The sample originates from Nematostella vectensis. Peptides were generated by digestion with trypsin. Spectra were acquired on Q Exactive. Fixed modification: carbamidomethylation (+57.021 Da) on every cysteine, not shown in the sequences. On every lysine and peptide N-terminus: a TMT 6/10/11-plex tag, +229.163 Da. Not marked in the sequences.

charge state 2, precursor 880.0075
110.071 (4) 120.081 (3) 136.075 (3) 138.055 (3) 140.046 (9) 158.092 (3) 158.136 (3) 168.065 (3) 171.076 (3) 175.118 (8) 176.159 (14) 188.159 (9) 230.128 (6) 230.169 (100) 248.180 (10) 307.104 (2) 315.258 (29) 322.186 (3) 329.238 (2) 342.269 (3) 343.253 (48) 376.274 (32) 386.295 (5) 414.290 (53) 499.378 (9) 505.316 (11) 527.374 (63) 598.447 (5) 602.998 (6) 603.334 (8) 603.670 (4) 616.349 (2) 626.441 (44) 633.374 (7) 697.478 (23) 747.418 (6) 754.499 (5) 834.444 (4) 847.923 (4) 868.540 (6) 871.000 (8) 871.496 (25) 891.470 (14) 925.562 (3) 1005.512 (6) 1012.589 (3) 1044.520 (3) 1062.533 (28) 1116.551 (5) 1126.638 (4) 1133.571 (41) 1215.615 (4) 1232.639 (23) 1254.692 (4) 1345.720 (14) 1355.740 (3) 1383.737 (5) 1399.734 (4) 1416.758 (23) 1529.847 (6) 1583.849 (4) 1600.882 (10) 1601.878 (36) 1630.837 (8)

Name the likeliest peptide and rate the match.
IALVAGNGSNQEK 99%

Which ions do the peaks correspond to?
230.169 tag ion, 315.258 a1+, 343.253 b1+, 376.274 y1+, 386.295 a2+, 414.290 b2+, 499.378 a3+, 505.316 y2+, 527.374 b3+, 598.447 a4+, 616.349 y3-NH3+, 626.441 b4+, 633.374 y3+, 697.478 b5+, 747.418 y4+, 754.499 b6+, 834.444 y5+, 868.540 b7+, 871.000 p-H2O++, 871.496 p-NH3++, 891.470 y6+, 925.562 b8+, 1005.512 y7+, 1012.589 b9+, 1044.520 y8-H2O+, 1062.533 y8+, 1116.551 y9-NH3+, 1126.638 b10+, 1133.571 y9+, 1215.615 y10-NH3+, 1232.639 y10+, 1254.692 b11+, 1345.720 y11+, 1355.740 a12+, 1383.737 b12+, 1399.734 y12-NH3+, 1416.758 y12+

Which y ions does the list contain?
y1, y2, y3, y4, y5, y6, y7, y8, y9, y10, y11 and y12.

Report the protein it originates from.
Ribosomal protein L2 C-terminal domain-containing protein (NEMVEDRAFT_v1g35830, A7RI04), residues 58 to 70.

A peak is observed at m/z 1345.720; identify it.
Peak at m/z 1345.720, assigned y11+: the last 11 residues (LVAGNGSNQEK), charge 1+.